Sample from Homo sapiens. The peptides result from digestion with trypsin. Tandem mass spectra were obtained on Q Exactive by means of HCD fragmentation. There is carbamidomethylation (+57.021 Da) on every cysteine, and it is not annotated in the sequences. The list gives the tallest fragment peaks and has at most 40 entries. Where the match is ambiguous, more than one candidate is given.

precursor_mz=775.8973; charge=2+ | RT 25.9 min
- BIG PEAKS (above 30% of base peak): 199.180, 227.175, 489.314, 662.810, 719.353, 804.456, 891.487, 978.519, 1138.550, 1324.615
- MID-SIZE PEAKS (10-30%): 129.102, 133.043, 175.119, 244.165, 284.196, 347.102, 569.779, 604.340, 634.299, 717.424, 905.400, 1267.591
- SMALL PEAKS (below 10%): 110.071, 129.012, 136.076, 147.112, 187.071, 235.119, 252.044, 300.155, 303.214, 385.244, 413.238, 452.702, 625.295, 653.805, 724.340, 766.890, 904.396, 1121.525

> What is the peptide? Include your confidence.
LLGECSSSIDSVKR [99%]

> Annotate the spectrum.
- y1, 175.119
- y2, 303.214
- y4, 489.314
- y5, 604.340
- y6, 717.424
- y7, 804.456
- y8, 891.487
- y9, 978.519
- y10, 1138.550
- y10^2, 569.779
- y11, 1267.591
- y11^2, 634.299
- y12, 1324.615
- y12^2, 662.810
- y13^2, 719.353
- b2, 227.175
- b3, 284.196
- b4, 413.238
- y10-17, 1121.525
- y11-18^2, 625.295
- y12-18^2, 653.805
- a2, 199.180
- a4, 385.244
- p-18^2, 766.890
- internal GE, 187.071
- internal LGE, 300.155
- internal GEC, 347.102
- immonium C(cam), 133.043

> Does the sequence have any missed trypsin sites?
missed=1; after K13.

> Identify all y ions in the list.
y1, y2, y4, y5, y6, y7, y8, y9, y10, y11, y12 and y13.

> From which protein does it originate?
Nesprin-1 (SYNE1, Q8NF91), residues 8376 to 8389.

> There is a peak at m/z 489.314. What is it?
The peak at m/z 489.314 comes from y4, that is, the last 4 residues (SVKR), charge 1+.